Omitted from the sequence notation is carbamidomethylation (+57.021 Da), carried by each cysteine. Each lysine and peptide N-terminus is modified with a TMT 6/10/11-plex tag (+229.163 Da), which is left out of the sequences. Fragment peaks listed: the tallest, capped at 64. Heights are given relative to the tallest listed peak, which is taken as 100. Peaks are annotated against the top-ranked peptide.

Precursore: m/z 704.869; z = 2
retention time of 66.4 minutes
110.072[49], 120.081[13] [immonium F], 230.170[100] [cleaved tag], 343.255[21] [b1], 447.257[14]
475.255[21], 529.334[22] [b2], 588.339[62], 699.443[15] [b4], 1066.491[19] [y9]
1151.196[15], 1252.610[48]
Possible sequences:
1) LWVACFNGGR | 90%
Modifications: only the fixed ones
Formula: C61[13C]4H98N17[15N]O15S
Cleavages seen: 3 of 9
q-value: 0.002
Protein match: Regucalcin (rgn, Q6TLF6)
Position in protein: 210-219
Taxon: Danio rerio
Neutral mass: 1407.723 Da

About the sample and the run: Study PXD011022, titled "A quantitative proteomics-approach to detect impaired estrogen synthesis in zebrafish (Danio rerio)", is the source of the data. Material from Danio rerio was analysed. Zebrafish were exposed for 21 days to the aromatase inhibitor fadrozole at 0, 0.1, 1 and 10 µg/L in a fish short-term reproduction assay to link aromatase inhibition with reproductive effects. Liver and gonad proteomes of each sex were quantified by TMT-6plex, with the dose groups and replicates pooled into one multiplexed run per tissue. Conditions of this sample: material: liver; time: 21 days exposure. The proteins were cleaved with trypsin. Instrument: Q Exactive.